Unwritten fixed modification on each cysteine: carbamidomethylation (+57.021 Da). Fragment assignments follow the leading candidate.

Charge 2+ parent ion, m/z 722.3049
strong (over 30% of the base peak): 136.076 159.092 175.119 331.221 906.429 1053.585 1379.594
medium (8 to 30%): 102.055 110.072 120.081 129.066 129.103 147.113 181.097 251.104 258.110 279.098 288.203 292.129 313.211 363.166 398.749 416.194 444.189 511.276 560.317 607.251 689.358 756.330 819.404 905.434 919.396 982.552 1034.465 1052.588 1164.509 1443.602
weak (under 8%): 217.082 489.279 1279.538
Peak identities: 175.12 is y1 +R | 331.22 is y2 +R | 129.07 is b2 +AG | 258.11 is b3 +E | 444.19 is b4 +W | 607.25 is b5 +Y | 313.21 is y2-H2O | 416.19 is a4 | 1443.60 is parent | 102.06 is imm E | 136.08 is imm Y | 159.09 is imm W
Call: AGEWYEDM[+15.9949]DRR, high
Elemental formula: C60H86N18O22S
Precursor error: +4.7 ppm
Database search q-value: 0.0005
Organism: Schistosoma mansoni
Precursor neutral mass: 1442.595 Da
Apparently also in the isolation window: YDEESEEASNLR [z=2] - 279.10 is b2 | 288.20 is y2 | 489.28 is y4 | 560.32 is y5 | 689.36 is y6 | 905.43 is y8

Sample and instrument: organism=Schistosoma mansoni. Recorded for this sample: material: esophageal fragment; time: adult, 45 days after mouse infection. The protease here was trypsin.